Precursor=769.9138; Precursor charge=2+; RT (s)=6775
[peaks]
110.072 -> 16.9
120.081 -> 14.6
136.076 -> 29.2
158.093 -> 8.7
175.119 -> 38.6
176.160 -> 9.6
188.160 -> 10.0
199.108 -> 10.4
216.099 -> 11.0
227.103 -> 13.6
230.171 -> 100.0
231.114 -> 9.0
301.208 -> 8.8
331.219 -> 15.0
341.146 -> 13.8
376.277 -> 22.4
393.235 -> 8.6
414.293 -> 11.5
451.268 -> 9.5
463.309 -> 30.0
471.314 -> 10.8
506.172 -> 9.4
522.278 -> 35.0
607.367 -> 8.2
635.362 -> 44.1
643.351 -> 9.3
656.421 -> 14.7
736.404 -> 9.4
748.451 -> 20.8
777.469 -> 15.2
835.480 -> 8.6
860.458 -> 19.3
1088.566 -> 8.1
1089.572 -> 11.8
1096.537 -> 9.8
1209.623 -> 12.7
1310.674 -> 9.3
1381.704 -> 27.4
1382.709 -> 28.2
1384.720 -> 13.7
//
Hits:
1) (tmt)-TLTEEGVEYLR (0.99)
PTMs: a TMT 6/10/11-plex tag on the N-terminus
Molecular formula: C65[13C]4H112N15[15N]O23
Theoretical neutral mass: 1537.8191 Da
Precursor error: -3.9 ppm
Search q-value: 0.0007
Measured neutral mass: 1537.813 Da
Specificity: one end was not made by the enzyme
Assigned peaks: 136.076: imm Y, 158.093: y1-NH3, 175.119: y1, 230.171: tag ion, 331.219: b1, 451.268: y3, 736.404: y6, 860.458: b6, 1088.566: b8

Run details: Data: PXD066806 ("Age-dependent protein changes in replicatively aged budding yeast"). Sampled organism(s): Saccharomyces cerevisiae. The study asks which nuclear proteins change in abundance in the earliest stages of replicative aging in budding yeast. Nuclei from young daughter cells (about 0-2 generations) and moderately aged mother cells (about 6-7 generations) from mini-chemostat aging devices were compared by TMT proteomics, with 5 biological replicates per group multiplexed together. The sample: strain: BY4743 (diploid); material: isolated nuclei. The peptides come from proteins digested with trypsin. MS used: Q Exactive.